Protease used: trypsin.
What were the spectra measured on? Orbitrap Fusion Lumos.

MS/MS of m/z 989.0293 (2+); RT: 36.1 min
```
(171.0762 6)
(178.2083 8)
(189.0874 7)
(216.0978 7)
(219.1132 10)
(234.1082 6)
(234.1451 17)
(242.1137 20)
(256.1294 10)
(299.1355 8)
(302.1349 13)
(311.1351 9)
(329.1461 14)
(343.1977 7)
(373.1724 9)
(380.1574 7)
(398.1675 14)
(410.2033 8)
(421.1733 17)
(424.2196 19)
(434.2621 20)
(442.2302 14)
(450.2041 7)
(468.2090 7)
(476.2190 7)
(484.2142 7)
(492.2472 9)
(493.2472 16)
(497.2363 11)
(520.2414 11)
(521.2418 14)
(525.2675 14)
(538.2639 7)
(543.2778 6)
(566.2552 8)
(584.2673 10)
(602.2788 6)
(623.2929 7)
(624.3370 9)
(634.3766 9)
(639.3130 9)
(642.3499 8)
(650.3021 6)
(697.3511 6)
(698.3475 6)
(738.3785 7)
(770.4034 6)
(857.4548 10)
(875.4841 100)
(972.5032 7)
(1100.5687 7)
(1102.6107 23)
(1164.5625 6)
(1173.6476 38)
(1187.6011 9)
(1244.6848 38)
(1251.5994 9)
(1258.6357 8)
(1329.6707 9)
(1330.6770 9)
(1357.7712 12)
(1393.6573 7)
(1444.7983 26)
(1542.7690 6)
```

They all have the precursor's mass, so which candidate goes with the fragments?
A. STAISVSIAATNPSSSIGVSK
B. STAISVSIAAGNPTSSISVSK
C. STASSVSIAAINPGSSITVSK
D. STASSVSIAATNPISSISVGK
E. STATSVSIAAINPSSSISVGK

Candidate C, STASSVSIAAINPGSSITVSK. A count of matched b and y ions gives 2 for A, 2 for B, 10 for C, 7 for D and 1 for E.

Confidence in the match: 99%
Labelled peaks:
234.1451: y2
434.2621: y4
634.3766: y6
875.4841: y9
1102.6107: y11
1173.6476: y12
1244.6848: y13
1357.7712: y14
1444.7983: y15
189.0874: b2
972.5032: y10-NH3
171.0762: b2-H2O
242.1137: b3-H2O
329.1461: b4-H2O
602.2788: b7-H2O
343.1977: int SIAA
442.2302: int PGSSI
543.2778: int PGSSIT